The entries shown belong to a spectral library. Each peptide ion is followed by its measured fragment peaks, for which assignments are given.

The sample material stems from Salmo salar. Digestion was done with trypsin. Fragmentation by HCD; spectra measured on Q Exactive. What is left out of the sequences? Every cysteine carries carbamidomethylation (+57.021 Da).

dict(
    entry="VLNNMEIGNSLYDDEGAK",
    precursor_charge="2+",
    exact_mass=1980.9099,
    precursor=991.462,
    mz_values=np.array([104.053, 129.102, 130.087, 136.076, 147.113, 169.098, 173.128, 184.072, 185.165, 201.123, 212.066, 213.160, 218.150, 223.181, 228.134, 229.093, 229.118, 246.091, 251.175, 261.091, 275.172, 284.069, 310.177, 315.164, 316.150, 327.203, 342.177, 343.111, 360.134, 375.080, 375.134, 386.203, 396.224, 401.240, 404.215, 424.220, 429.235, 441.250, 472.150, 479.261, 489.172, 496.288, 519.241, 568.209, 572.283, 585.232, 634.268, 667.276, 684.297, 701.328, 797.328, 866.420, 910.407, 960.462, 997.448, 1111.493, 1151.480, 1168.515, 1190.509, 1241.603, 1281.596, 1282.582, 1304.603, 1410.621]),
    intensity_values=np.array([114, 416, 219, 151, 398, 92, 911, 224, 721, 667, 243, 521, 90, 96, 226, 495, 159, 149, 90, 127, 340, 93, 181, 91, 1000, 168, 160, 185, 274, 137, 143, 119, 166, 126, 310, 293, 158, 97, 232, 142, 254, 137, 320, 105, 168, 91, 338, 122, 129, 91, 369, 301, 159, 100, 184, 91, 114, 559, 156, 907, 274, 151, 92, 155]),
    ion=["imm. M", "y1-H2O", "y1-NH3", "imm. Y", "y1", "", "", "", "a2", "y2-NH3", "", "b2", "y2", "", "LN internal", "NN internal", "", "NM internal", "", "ME internal", "y3", "", "b3-NH3", "NSL internal", "", "b3", "LNN internal", "", "NNM internal", "", "NME internal", "y4-H2O", "", "", "y4", "b4-NH3", "", "b4", "", "", "", "", "y5", "", "b5", "", "y6", "", "b6-NH3", "b6", "y7", "", "y8", "", "y9", "y10", "y11-NH3", "y11", "", "", "y12", "", "", ""]
)
Confidence: confident, 99%

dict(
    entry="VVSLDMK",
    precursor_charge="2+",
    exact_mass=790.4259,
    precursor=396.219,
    mz_values=np.array([104.053, 110.071, 120.081, 129.102, 130.086, 132.081, 136.075, 141.102, 143.117, 145.096, 147.112, 159.091, 169.096, 169.133, 170.059, 171.149, 173.128, 175.118, 183.112, 185.164, 187.107, 191.117, 197.127, 199.143, 201.122, 204.134, 209.102, 219.079, 219.112, 229.118, 230.138, 260.142, 276.169, 278.152, 282.180, 302.641, 311.629, 311.665, 315.122, 316.149, 316.637, 325.643, 338.159, 357.155, 361.162, 371.192, 375.167, 390.212, 393.179, 393.890, 394.224, 415.218, 417.567, 436.751, 447.187, 486.282, 502.258, 506.260, 521.802, 575.283, 590.330, 593.293, 674.352, 692.362]),
    intensity_values=np.array([41, 127, 181, 262, 110, 18, 80, 36, 47, 18, 246, 54, 20, 20, 57, 1000, 135, 84, 19, 21, 34, 101, 21, 189, 117, 36, 44, 27, 22, 22, 17, 51, 51, 469, 18, 63, 22, 27, 19, 378, 25, 432, 238, 19, 678, 26, 21, 67, 129, 60, 52, 33, 22, 26, 19, 26, 21, 34, 110, 21, 37, 461, 21, 118]),
    ion=["imm. M", "", "", "y1-H2O", "y1-NH3", "", "", "", "", "", "y1", "", "VS-H2O internal", "", "", "a2", "SL-CO internal", "", "SL-H2O internal", "", "VS internal", "", "", "b2", "SL internal", "", "", "", "", "LD internal", "", "y2-H2O", "", "y2", "", "", "", "", "", "SLD internal", "", "", "", "", "", "", "y3-H2O", "", "y3", "", "", "VSLD internal", "", "", "SLDM internal", "", "", "y4", "", "y5-H2O", "", "y5", "y6-H2O", "y6"]
)
Confidence: confident, 99%